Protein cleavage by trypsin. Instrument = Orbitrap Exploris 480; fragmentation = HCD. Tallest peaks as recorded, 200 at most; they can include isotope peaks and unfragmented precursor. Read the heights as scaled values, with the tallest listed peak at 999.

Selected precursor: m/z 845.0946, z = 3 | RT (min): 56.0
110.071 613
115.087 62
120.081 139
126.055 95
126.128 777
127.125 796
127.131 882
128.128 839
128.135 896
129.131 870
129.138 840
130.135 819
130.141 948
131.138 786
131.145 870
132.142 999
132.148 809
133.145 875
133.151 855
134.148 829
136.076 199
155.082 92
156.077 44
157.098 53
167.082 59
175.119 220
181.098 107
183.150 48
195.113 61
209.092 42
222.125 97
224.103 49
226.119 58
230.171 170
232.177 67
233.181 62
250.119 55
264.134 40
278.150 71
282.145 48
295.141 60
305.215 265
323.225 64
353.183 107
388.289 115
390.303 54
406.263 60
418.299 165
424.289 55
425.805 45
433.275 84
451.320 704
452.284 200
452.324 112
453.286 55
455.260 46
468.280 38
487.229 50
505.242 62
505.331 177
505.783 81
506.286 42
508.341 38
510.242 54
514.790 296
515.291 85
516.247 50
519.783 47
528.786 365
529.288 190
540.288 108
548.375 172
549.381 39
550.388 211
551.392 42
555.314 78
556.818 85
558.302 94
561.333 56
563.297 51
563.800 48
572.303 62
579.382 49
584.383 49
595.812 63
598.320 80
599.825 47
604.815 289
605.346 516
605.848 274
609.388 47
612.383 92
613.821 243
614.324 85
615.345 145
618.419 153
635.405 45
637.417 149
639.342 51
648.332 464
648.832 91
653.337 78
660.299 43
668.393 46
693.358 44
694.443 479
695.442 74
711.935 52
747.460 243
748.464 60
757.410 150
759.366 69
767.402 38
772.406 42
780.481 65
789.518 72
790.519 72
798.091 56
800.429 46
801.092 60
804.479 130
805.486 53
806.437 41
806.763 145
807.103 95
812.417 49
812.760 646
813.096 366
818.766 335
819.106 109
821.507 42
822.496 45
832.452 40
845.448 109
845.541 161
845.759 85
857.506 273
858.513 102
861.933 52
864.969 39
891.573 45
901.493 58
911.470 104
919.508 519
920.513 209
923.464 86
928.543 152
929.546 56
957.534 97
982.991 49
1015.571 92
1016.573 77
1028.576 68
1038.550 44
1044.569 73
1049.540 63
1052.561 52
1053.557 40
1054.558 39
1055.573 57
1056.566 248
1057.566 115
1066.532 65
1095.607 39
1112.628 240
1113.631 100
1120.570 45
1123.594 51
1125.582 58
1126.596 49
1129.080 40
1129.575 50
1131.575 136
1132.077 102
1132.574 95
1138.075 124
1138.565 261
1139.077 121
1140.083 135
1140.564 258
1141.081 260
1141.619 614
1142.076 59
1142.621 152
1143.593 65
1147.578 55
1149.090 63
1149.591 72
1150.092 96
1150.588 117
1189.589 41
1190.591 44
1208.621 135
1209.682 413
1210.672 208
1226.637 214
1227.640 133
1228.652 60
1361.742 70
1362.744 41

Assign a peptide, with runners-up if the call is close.
[+304.2071]-LSLEGDHST[+79.9663]PPSAYGSVK[+304.2071] 90%

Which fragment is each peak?
110.071 imm. H, 126.128 reporter, 127.125 reporter, 127.131 reporter, 128.128 reporter, 128.135 reporter, 129.131 reporter, 129.138 reporter, 130.135 reporter, 130.141 reporter, 131.138 reporter, 131.145 reporter, 132.142 reporter, 132.148 reporter, 133.145 reporter, 133.151 reporter, 134.148 reporter, 136.076 imm. Y, 195.113 int PP, 264.134 int PPS-H2O, 282.145 int PPS, 305.215 cleaved tag, 353.183 int PPSA, 390.303 a1+, 418.299 b1+, 451.320 y1+, 452.324 y1+ M+1, 505.331 b2+, 516.247 int PPSAY, 519.783 b7-H2O++, 528.786 b7++, 529.288 b7++ M+1, 550.388 y2+, 551.392 y2+ M+1, 556.818 y8++, 563.297 b8-H2O++, 563.800 b8-H2O++ M+1, 572.303 b8++, 605.346 y9++, 605.848 y9++ M+1, 613.821 b9-H3PO4++, 614.324 b9-H3PO4++ M+1, 618.419 b3+, 637.417 y3+, 694.443 y4+, 695.442 y4+ M+1, 747.460 b4+, 748.464 b4+ M+1, 804.479 b5+, 805.486 b5+ M+1, 857.506 y5+, 858.513 y5+ M+1, 901.493 b6-H2O+, 919.508 b6+, 920.513 b6+ M+1, 928.543 y6+, 929.546 y6+ M+1, 1015.571 y7+, 1016.573 y7+ M+1, 1028.576 a7+, 1038.550 b7-H2O+, 1056.566 b7+, 1057.566 b7+ M+1, 1095.607 y8-NH3+, 1112.628 y8+, 1113.631 y8+ M+1, 1125.582 b8-H2O+, 1126.596 b8-H2O+ M+1, 1143.593 b8+, 1209.682 y9+, 1226.637 b9-H3PO4+, 1227.640 b9-H3PO4+ M+1, 1228.652 b9-H3PO4+ M+2